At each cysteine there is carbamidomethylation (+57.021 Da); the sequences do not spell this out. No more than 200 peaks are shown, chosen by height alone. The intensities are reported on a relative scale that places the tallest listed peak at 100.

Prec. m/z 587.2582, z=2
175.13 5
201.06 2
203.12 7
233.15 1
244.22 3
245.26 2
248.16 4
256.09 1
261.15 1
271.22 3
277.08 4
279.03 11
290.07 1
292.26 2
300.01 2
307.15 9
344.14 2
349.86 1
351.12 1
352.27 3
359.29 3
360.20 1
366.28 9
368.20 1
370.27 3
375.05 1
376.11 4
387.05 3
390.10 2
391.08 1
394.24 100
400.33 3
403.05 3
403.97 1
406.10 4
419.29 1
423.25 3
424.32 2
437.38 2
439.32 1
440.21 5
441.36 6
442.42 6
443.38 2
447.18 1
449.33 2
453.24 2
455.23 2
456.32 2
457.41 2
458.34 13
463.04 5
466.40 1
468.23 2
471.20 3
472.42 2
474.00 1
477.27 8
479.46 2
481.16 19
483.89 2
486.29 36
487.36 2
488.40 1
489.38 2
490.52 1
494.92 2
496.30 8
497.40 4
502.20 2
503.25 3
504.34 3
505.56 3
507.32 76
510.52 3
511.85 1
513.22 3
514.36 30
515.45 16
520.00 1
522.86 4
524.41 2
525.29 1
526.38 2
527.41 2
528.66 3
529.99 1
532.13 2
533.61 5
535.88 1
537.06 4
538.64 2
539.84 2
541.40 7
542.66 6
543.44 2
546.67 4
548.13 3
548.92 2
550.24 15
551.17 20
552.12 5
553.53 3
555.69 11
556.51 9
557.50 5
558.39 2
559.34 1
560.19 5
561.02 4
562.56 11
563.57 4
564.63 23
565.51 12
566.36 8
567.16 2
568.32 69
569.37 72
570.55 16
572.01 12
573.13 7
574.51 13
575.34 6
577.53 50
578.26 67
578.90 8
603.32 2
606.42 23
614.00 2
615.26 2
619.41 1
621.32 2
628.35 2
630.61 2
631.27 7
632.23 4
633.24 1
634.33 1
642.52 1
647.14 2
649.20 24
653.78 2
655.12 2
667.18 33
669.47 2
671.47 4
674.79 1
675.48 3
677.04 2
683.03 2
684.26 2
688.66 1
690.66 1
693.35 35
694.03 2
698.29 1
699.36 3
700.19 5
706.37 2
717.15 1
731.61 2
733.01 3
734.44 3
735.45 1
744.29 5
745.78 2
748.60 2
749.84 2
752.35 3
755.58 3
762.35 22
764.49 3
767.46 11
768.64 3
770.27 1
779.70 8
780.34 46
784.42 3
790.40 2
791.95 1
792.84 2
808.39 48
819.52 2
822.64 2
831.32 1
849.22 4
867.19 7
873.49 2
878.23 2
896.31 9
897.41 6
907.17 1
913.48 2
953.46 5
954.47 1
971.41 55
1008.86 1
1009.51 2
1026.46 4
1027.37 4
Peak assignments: y2 at 307.15, y3 at 394.24, y4 at 507.32, y5 at 606.42, y6 at 693.35, y7 at 808.39, y8 at 971.41, y8(2+) at 486.29, b2 at 203.12, b3 at 366.28, b4 at 481.16, b5 at 568.32, b6 at 667.18, b7 at 780.34, b9 at 1027.37, y7-H2O at 790.40, y8-H2O at 953.46, b5-H2O at 550.24, b6-H2O at 649.20, b7-H2O at 762.35, a2 at 175.13, p-H2O(2+) at 578.26
Top candidate: SDYDSVISCK
Certainty: confident
Next best: none
Elemental formula: C48H76N12O20S
Bonds covered: 8 of 9
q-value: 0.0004
Protein: Nucleoporin NUP120 (NUP120, P35729)
Position in protein: 218-227
Precursor neutral mass: 1172.502 Da

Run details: Origin (species): Saccharomyces cerevisiae. Recorded for this sample: material: daughter cells; treatment: alpha-factor synchronization; time: one cell cycle after G1 release; fraction: fraction 2. The digesting enzyme was trypsin. MS instrument: LTQ Orbitrap. Fragment masses are of low resolution, good to about 0.5 m/z.